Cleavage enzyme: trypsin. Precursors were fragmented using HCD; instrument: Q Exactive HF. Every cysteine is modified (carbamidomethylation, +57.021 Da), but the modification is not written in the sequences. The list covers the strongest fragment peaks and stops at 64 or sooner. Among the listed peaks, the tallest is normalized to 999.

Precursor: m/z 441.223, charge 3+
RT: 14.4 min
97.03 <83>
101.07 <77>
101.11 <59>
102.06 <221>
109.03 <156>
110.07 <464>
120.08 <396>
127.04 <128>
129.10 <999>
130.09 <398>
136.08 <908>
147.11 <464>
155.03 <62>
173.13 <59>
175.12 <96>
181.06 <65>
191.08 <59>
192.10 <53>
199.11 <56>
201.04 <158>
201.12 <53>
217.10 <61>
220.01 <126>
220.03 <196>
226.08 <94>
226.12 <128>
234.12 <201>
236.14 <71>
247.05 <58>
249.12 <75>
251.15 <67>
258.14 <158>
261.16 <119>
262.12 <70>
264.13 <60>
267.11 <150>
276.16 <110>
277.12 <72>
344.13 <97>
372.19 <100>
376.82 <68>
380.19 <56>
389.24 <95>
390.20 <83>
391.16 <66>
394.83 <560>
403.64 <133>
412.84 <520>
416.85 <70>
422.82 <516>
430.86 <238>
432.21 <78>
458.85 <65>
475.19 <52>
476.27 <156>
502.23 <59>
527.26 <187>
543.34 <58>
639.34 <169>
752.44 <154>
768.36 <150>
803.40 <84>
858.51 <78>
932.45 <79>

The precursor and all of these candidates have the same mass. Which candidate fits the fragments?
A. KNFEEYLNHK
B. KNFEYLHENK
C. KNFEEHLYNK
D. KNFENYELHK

KNFEYLHENK, option B.

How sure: almost certain
Fragment ions:
129.10  y1-H2O+
136.08  imm. Y
110.07  imm. H
147.11  y1+
130.09  y1-NH3+
120.08  imm. F
102.06  imm. E
527.26  y4+
226.12  b2-NH3+
261.16  y2+
372.19  y3-H2O+
803.40  y6+
390.20  y3+
391.16  internal NFE
264.13  y4++
101.11  a1+
502.23  b4-NH3+
380.19  internal LHE